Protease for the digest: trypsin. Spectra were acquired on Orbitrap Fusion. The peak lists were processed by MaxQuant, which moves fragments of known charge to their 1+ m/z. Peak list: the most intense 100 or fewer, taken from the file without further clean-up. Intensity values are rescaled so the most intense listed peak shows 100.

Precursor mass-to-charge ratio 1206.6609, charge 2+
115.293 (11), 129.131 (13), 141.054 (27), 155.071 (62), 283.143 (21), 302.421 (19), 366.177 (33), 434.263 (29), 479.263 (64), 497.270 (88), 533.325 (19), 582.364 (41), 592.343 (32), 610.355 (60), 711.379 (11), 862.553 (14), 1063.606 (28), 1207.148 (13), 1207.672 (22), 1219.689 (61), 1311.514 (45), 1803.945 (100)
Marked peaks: b6 = 497.270 | b6-H2O = 479.263 | y13 = 1219.689 | b7 = 610.355 | a7 = 582.364 | b7-H2O = 592.343 | y4 = 434.263 | y11 = 1063.606 | y5 = 533.325
Likeliest peptide: LPAGGTLPSNWVGVAATSTVVSTVK
Certainty: 0.90
Other possibilities: none
Mods: none | Monoisotopic mass: 2411.3060 Da | Mass error: +0.5 ppm | Intensity explained: 52% | Backbone bonds with an ion: 6 of 24 | Order taken from the database: L1-T6, P8-V12, G13-V14, A15-V20, S22-K25